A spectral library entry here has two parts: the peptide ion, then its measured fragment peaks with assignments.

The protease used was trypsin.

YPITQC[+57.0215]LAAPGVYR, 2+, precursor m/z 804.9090
136.075 / 2 <imm(Y)>
230.125 / 2
233.139 / 2
239.143 / 2
261.115 / 4
299.144 / 2
338.182 / 2 <y2>
362.096 / 4
374.214 / 3 <b3>
440.275 / 3
456.234 / 2
505.224 / 2
574.291 / 3 <y5-NH3>
585.295 / 3 <b5-H2O>
591.319 / 9 <y5>
603.293 / 2
604.328 / 2
662.375 / 9 <y6>
723.390 / 8 <y13^2+>
733.405 / 4 <y7>
763.317 / 2
818.386 / 5
819.349 / 2
846.487 / 5 <y8>
895.467 / 2
947.422 / 7
948.396 / 5
1006.514 / 14 <y9>
1007.543 / 2
1018.486 / 3 <b9>
1033.491 / 2
1038.502 / 3
1109.496 / 2
1116.579 / 2
1134.560 / 14 <y10>
1210.557 / 9
1235.616 / 21 <y11>
1348.716 / 5 <y12>
1590.813 / 4
1608.819 / 100 <prec>
Chance of being right: 0.99

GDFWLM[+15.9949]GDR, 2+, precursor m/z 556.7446
120.082 / 16 <imm(F)>
159.093 / 18 <imm(W)>
175.104 / 8
272.182 / 2
290.149 / 2 <y2>
306.165 / 7
320.124 / 11 <b3>
334.157 / 5 <internal FW>
347.167 / 26 <y3>
356.673 / 2
397.189 / 11 <y6^2+>
413.170 / 4
430.204 / 11 <y4-CH4SO>
447.239 / 2 <internal FWL>
460.202 / 12
478.207 / 7 <a4>
488.191 / 8 <b4-H2O>
494.202 / 44 <y4>
506.205 / 11 <b4>
522.307 / 2
539.232 / 2
543.291 / 23 <y5-CH4SO>
544.275 / 3
574.258 / 2
591.282 / 7
605.298 / 2
607.287 / 100 <y5>
619.284 / 11 <b5>
702.329 / 3 <b6-CH4SO>
729.365 / 23 <y6-CH4SO>
766.320 / 7 <b6>
776.346 / 4 <y6-NH3>
793.365 / 53 <y6>
827.431 / 2
867.457 / 2
876.440 / 3 <y7-CH4SO>
940.434 / 9 <y7>
940.441 / 20
1094.484 / 8
1112.499 / 39
Chance of being right: 0.99